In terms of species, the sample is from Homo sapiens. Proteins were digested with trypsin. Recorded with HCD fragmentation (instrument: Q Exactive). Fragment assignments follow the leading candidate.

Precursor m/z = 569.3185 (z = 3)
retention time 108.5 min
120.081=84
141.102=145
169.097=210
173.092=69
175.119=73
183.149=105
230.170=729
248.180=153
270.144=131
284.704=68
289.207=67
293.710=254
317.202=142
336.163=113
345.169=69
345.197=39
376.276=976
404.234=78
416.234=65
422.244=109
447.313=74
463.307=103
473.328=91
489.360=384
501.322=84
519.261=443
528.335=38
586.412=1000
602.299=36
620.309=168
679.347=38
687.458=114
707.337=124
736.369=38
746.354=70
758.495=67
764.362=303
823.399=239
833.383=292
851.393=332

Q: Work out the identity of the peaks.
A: 141.102 is PA-CO internal, 169.097 is PA internal, 173.092 is AT internal, 230.170 is tag ion, 270.144 is PAT internal, 289.207 is a1+, 293.710 is y3++, 317.202 is b1+, 376.276 is y1+, 404.234 is b2+, 489.360 is y2+, 519.261 is b3+, 586.412 is y3+, 602.299 is b4-H2O+, 620.309 is b4+, 679.347 is a5+, 687.458 is y4+, 707.337 is b5+, 736.369 is a6+, 746.354 is b6-H2O+, 758.495 is y5+, 764.362 is b6+, 823.399 is a7+, 833.383 is b7-H2O+, 851.393 is b7+

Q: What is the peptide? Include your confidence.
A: (tmt)-SSDTSGSPATPLK(tmt) 99%

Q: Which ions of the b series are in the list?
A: b1, b2, b3, b4, b5, b6 and b7.

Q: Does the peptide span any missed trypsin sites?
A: Zero missed sites.

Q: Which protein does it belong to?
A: Amyloid beta A4 precursor protein-binding family B member 1-interacting protein (APBB1IP, Q7Z5R6), residues 525 to 537.